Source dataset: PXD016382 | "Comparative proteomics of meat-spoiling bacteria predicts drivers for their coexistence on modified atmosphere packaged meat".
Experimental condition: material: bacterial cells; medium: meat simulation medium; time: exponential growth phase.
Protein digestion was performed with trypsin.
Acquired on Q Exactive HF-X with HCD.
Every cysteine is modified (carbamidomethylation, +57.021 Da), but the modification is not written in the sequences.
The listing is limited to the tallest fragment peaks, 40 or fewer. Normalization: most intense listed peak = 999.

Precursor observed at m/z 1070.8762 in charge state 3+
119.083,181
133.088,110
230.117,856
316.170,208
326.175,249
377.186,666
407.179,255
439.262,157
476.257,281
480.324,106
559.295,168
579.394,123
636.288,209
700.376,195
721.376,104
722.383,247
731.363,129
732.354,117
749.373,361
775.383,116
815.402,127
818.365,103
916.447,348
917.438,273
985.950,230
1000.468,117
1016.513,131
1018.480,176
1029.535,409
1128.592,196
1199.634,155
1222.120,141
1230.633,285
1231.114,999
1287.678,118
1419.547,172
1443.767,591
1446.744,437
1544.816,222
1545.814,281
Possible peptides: {"TQFVCIPTTSGTGSEVTPFAVITDSETHVK at M+1": "strong, 90%"}
Modified residues: only the fixed ones | Formula: C140H221N35O49S | Matched intensity: 70% | Bonds covered: 13 of 29 | Precursor neutral mass: 3209.607 Da (M+1 peak)
Explained peaks: 1231.114 [y(24)^2], 230.117 [b(2)], 377.186 [b(3)], 1443.767 [y(13)], 1029.535 [y(9)], 749.373 [b(6)], 916.447 [y(8)], 476.257 [b(4)], 1545.814 [y(14) 13C], 407.179 [int FVC], 722.383 [y(13)^2], 1544.816 [y(14)], 636.288 [b(5)], 316.170 [int PFA], 1128.592 [y(10)], 700.376 [y(6)], 1199.634 [y(11)], 1222.120 [y(24)-H2O^2], 731.363 [b(6)-H2O], 815.402 [y(7)], 1287.678 [y(25)^2], 732.354 [b(6)-NH3], 721.376 [a(6)]